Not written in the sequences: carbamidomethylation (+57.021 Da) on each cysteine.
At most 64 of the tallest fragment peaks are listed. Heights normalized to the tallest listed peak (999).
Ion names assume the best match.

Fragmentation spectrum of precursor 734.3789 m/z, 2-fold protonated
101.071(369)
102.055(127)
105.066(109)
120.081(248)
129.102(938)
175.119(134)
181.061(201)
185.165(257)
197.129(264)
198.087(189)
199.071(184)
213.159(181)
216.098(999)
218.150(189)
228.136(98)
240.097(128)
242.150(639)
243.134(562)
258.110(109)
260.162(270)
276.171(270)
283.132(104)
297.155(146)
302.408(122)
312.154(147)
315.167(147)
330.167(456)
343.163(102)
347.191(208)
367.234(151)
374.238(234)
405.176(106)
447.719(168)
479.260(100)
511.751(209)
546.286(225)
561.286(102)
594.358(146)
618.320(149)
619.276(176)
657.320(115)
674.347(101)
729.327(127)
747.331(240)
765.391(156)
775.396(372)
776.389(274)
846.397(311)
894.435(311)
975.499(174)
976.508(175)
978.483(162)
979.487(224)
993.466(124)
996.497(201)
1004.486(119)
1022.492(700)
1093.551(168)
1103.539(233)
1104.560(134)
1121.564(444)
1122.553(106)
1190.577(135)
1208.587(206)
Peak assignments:
260.162  y2 +QL
347.191  y3 +S
276.171  b2 +KF
618.320  b6
765.391  b7 +F
894.435  b8 +E
447.719  b8(2+)
1022.492  b9 +Q
511.751  b9(2+)
1121.564  b10 +V
561.286  b10(2+)
1208.587  b11 +S
242.150  y2-H2O
243.134  y2-NH3
330.167  y3-NH3
1004.486  b9-H2O
1103.539  b10-H2O
1190.577  b11-H2O
297.155  int QVS-H2O
315.167  int QVS
343.163  int PSGT
405.176  int FEQ
619.276  int PSGTFE
101.071  Imm-Q
102.055  Imm-E
120.081  Imm-F
Match: KFPSGTFEQVSQL
How sure: very high, 99%
PTMs: none
Theoretical neutral mass: 1466.7405 Da
Mass error: +1.8 ppm
Matched intensity: 45%
Bond coverage: 7 of 12
Source protein: Vitamin D-binding protein (GC, P02774)
Observed mass: 1466.743 Da

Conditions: Organism: Homo sapiens. The proteins underwent trypsin digestion. Spectra from Q Exactive HF-X, fragmentation method HCD.